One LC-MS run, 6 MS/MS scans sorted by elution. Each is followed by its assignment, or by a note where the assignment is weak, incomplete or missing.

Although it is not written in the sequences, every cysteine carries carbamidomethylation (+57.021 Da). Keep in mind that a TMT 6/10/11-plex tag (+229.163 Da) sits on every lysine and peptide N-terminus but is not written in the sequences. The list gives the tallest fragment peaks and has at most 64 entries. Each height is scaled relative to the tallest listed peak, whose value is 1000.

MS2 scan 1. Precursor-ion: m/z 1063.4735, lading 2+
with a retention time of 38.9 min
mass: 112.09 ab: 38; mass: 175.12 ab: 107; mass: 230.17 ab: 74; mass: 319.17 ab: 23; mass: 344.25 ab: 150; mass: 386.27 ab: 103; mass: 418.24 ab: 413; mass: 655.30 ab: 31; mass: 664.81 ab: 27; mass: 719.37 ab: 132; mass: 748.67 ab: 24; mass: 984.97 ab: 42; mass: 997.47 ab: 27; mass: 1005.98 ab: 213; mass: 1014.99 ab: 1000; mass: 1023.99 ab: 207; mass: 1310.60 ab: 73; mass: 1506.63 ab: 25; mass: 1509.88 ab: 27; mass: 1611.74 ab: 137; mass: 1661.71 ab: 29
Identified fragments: 175.12 [y1], 319.17 [y3], 418.24 [y4], 719.37 [y7], 386.27 [b1], 655.30 [b10-H3PO4 2+], 112.09 [Imm-R-NH3], 230.17 [intact tag]
Top candidate: RHS[Phospho]TEGEEGDVSDVGSR [55%]; or RHST[Phospho]EGEEGDVSDVGSR [35%]
Same sequence; the site is what is uncertain.
Source protein: F-box only protein 41 (Fbxo41, Q6NS60)

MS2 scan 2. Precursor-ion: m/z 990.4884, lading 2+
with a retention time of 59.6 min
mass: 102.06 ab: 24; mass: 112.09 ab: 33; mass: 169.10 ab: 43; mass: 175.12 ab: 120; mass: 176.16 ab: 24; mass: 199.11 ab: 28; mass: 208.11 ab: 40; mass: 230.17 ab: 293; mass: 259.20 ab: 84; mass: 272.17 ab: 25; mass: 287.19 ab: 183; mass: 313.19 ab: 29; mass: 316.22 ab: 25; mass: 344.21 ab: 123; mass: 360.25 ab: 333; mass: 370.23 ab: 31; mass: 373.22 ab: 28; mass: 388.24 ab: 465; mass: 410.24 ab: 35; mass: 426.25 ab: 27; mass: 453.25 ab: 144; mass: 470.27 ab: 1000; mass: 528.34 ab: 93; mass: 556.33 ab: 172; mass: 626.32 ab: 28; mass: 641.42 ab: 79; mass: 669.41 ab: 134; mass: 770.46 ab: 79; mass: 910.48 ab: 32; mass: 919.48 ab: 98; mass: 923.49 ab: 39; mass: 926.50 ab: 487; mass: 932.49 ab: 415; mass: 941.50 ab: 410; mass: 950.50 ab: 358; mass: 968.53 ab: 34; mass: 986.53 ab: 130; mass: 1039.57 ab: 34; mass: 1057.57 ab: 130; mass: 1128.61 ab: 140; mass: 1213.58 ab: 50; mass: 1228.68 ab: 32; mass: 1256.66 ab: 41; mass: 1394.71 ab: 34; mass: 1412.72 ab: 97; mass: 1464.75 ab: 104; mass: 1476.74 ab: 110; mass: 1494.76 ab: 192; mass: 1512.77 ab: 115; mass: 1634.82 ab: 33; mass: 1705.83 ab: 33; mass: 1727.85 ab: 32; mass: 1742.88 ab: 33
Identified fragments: 175.12 [y1], 373.22 [y3], 470.27 [y4], 287.19 [b1], 388.24 [b2], 556.33 [b4], 669.41 [b5], 770.46 [b6], 986.53 [b8], 1057.57 [b9], 1128.61 [b10], 1256.66 [b11], 453.25 [y4-NH3], 626.32 [y6-H3PO4], 1213.58 [y12-H3PO4], 1494.76 [y15-H3PO4], 370.23 [b2-H2O], 968.53 [b8-H2O], 1039.57 [b9-H2O], 1412.72 [b13-H3PO4], 259.20 [a1], 360.25 [a2], 528.34 [a4], 641.42 [a5], 1228.68 [a11], 941.50 [parent-H3PO4 2+], 169.10 [internal-PA], 199.11 [internal-TP], 102.06 [Imm-E], 112.09 [Imm-R-NH3], 230.17 [intact tag]
Top candidate: GTPALTSEAAQSS[Phospho]PPTR [90%]; or GTPALTSEAAQS[Phospho]SPPTR [10%]
Same sequence; the site is what is uncertain.
Mass error: +3.0 ppm
Explained intensity: 68%
Bond coverage: 12 of 16
Source protein: Ras-associating and dilute domain-containing protein (Radil, Q69Z89)

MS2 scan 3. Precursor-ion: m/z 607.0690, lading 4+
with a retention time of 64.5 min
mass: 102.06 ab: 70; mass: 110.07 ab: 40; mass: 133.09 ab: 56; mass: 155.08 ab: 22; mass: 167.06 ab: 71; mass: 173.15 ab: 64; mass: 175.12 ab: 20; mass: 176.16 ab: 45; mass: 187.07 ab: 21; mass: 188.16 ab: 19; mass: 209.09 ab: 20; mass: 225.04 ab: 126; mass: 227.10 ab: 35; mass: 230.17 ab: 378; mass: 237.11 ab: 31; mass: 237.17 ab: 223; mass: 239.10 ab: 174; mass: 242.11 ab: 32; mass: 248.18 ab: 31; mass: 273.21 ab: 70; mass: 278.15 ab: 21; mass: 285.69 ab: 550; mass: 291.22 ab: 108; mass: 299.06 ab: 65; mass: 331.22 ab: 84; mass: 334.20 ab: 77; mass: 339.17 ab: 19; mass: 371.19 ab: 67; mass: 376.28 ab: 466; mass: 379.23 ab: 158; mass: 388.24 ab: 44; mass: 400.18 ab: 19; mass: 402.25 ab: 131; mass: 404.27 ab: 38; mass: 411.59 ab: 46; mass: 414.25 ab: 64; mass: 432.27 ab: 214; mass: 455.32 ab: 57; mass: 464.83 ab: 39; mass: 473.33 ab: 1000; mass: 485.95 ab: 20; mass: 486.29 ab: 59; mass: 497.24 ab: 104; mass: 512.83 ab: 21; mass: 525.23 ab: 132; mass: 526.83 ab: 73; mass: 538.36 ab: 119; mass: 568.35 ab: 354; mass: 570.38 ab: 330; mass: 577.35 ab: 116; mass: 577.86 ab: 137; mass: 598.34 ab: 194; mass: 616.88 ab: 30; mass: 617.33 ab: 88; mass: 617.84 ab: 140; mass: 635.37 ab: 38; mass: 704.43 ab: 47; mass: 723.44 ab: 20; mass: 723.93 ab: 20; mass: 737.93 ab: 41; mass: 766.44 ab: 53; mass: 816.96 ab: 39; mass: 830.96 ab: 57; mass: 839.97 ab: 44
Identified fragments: 376.28 [y1], 473.33 [y2], 237.17 [y2 2+], 570.38 [y3], 285.69 [y3 2+], 331.22 [b1], 432.27 [b2], 455.32 [y2-H2O], 414.25 [b2-H2O], 598.34 [b4-H3PO4], 526.83 [b6-H3PO4 2+], 617.33 [b7-H3PO4 2+], 404.27 [a2], 155.08 [internal-PG], 187.07 [internal-GE], 209.09 [internal-EP-H2O], 227.10 [internal-EP], 242.11 [internal-PGS], 339.17 [internal-PPGS], 525.23 [internal-PPGSGE], 102.06 [Imm-E], 230.17 [intact tag]
Top candidate: TTPS[Phospho]PKT[Phospho]PPGSGEPPK [55%]; or TTPS[Phospho]PKTPPGS[Phospho]GEPPK [40%]
Same sequence; the site is what is uncertain.
Source protein: Microtubule-associated protein tau (Mapt, P10637)

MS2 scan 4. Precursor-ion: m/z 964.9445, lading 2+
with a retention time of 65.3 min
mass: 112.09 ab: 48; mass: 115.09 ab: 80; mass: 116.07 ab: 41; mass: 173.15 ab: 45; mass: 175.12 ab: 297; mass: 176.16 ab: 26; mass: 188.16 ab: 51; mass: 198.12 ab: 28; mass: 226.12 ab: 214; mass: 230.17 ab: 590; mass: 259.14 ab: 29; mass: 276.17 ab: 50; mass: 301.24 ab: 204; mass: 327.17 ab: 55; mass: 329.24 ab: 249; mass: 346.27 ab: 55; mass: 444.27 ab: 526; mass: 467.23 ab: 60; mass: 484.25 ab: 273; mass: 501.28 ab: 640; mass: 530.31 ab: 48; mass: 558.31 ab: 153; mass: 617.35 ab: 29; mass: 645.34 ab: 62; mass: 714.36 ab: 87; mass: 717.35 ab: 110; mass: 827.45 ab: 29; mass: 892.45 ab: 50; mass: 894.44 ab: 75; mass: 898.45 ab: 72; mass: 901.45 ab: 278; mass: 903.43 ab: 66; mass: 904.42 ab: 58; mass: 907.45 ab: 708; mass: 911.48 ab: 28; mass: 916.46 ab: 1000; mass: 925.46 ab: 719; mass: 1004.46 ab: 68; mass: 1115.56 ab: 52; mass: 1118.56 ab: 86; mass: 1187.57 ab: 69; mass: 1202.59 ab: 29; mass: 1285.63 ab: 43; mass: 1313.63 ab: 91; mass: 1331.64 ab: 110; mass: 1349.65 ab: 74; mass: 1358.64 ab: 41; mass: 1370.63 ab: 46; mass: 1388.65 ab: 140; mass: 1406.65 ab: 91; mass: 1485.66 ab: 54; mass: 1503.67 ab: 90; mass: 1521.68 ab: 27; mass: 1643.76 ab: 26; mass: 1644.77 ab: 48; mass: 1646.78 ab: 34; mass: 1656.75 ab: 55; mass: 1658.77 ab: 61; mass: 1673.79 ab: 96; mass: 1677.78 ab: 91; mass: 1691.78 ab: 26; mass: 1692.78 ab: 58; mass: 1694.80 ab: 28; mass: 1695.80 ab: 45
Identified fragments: 175.12 [y1], 276.17 [y2], 501.28 [y4], 717.35 [y6], 1004.46 [y9], 329.24 [b1], 444.27 [b2], 558.31 [b3], 645.34 [b4], 259.14 [y2-NH3], 484.25 [y4-NH3], 714.36 [b5-H3PO4], 827.45 [b6-H3PO4], 301.24 [a1], 530.31 [a3], 617.35 [a4], 327.17 [internal-PQT], 112.09 [Imm-R-NH3], 230.17 [intact tag]
Top candidate: VDNSS[Phospho]LTGESEPQTR [95%]
Mass error: +0.9 ppm
Explained intensity: 40%
Bond coverage: 9 of 14

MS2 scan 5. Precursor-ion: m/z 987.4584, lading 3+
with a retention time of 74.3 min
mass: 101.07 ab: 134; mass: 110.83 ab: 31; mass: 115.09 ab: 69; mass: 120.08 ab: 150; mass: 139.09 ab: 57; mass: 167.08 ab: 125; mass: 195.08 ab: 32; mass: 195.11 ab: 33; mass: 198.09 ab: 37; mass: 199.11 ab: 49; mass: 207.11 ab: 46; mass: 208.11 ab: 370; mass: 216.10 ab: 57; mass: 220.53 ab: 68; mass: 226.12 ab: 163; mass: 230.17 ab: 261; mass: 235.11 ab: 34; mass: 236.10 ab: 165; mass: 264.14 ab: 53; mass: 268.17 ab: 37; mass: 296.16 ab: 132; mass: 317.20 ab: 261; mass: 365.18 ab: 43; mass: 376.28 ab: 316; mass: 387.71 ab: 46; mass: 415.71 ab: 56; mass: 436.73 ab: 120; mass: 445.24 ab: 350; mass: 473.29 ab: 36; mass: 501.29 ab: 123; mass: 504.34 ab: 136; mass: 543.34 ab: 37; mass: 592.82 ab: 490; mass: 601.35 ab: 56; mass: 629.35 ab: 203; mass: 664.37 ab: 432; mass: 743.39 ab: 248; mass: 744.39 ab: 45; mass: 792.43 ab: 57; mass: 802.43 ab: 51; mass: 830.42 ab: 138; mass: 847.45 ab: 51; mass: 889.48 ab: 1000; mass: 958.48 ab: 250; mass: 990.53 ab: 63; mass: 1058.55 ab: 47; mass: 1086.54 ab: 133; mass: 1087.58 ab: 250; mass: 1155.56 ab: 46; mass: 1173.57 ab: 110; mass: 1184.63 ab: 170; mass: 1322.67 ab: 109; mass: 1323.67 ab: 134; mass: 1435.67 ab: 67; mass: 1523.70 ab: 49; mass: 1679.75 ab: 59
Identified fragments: 376.28 [y1], 504.34 [y2], 664.37 [y3], 792.43 [y4], 889.48 [y5], 445.24 [y5 2+], 990.53 [y6], 1087.58 [y7], 1184.63 [y8], 592.82 [y8 2+], 317.20 [b1], 501.29 [b3], 629.35 [b4], 743.39 [b5], 830.42 [b6], 958.48 [b7], 1086.54 [b8], 1173.57 [b9], 1435.67 [b11], 436.73 [y5-NH3 2+], 1155.56 [b9-H2O], 473.29 [a3], 601.35 [a4], 802.43 [a6], 1058.55 [a8], 195.11 [internal-PP], 198.09 [internal-SQ-H2O], 199.11 [internal-PT], 207.11 [internal-SF-CO], 216.10 [internal-SQ], 226.12 [internal-PQ], 235.11 [internal-SF], 296.16 [internal-PPT], 101.07 [Imm-Q], 120.08 [Imm-F], 230.17 [intact tag]
Top candidate: SPSQNSQQSFDSSS[Phospho]PPTPQCQK [55%]; or SPSQNSQQSFDS[Phospho]SSPPTPQCQK [20%]; or SPSQNSQQSFDSS[Phospho]SPPTPQCQK [20%]
Same sequence; the site is what is uncertain.
Source protein: Breakpoint cluster region protein (Bcr, Q6PAJ1)

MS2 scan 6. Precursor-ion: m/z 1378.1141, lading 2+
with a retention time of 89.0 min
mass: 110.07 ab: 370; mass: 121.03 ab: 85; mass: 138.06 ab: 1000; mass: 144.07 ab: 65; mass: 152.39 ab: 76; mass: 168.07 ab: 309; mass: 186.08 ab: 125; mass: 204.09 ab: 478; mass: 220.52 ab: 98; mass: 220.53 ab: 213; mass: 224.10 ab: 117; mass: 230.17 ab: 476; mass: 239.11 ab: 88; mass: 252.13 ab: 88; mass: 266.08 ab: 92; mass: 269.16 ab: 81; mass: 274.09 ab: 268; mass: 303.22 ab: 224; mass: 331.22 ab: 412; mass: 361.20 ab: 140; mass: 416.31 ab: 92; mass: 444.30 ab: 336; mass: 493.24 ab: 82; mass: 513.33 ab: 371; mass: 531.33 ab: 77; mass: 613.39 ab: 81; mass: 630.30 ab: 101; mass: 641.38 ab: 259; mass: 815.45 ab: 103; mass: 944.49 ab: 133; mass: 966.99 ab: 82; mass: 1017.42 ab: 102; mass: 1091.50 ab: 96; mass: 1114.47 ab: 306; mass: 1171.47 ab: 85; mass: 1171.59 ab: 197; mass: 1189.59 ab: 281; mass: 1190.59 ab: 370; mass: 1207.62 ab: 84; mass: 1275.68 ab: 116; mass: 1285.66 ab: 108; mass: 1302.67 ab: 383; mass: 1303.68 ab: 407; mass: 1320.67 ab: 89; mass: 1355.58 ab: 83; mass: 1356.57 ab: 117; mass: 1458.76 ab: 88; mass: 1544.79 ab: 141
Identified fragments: 266.08 [y2], 1017.42 [y9], 1114.47 [y10], 1355.58 [y13], 331.22 [b1], 444.30 [b2], 513.33 [b3-H3PO4], 641.38 [b4-H3PO4], 815.45 [b6-H3PO4], 944.49 [b7-H3PO4], 1189.59 [b10-H3PO4], 1302.67 [b11-H3PO4], 303.22 [a1], 416.31 [a2], 252.13 [internal-GPP], 493.24 [internal-PSGPPG], 110.07 [Imm-H], 230.17 [intact tag], 1190.59 [b10-H3PO4 M+1], 1303.68 [b11-H3PO4 M+1], 1356.57 [y13 M+1]
Top candidate: TLS[Phospho]QSSESGTLPSGPPGHTMEVSC [30%]; or TLSQSS[Phospho]ESGTLPSGPPGHTMEVSC [20%]; or TLSQSSESGTLPS[Phospho]GPPGHTMEVSC [15%]; or TLSQS[Phospho]SESGTLPSGPPGHTMEVSC [10%]
Same sequence; the site is what is uncertain.

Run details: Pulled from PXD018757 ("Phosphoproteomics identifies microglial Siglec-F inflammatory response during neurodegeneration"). The sample material stems from Mus musculus. The sample: method: TMT labelled, phosphopeptide enrichment, LC-MS/MS. The proteins underwent trypsin digestion. The method of fragmentation was HCD.